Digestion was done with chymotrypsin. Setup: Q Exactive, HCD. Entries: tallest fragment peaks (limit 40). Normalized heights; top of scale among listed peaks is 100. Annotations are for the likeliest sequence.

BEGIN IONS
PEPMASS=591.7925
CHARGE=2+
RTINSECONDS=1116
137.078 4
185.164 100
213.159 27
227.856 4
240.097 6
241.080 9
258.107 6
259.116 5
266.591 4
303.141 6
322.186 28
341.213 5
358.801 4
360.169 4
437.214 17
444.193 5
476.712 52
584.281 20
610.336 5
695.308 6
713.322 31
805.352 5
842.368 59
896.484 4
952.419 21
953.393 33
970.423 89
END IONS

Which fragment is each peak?
y(2) +RF (322.186) | y(3) +D (437.214) | y(4) +F (584.281) | y(5) +E (713.322) | y(6) +E (842.368) | y(7) +Q (970.423) | b(2) +VI (213.159) | b(3) +Q (341.213) | y(5)-H2O (695.308) | y(7)-H2O (952.419) | y(7)-NH3 (953.393) | y(7)-H2O(2+) (476.712) | a(2) (185.164) | int QE-H2O (240.097) | int QE (258.107)

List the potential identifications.
VIQEEFDRF
Probability correct: 99%

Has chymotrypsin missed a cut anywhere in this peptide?
Missed cleavages: 1; C-terminal to F6.

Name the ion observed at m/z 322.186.
Identity of m/z 322.186: y(2) - the last 2 residues (RF), charge 1+.

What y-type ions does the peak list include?
y2, y3, y4, y5, y6 and y7.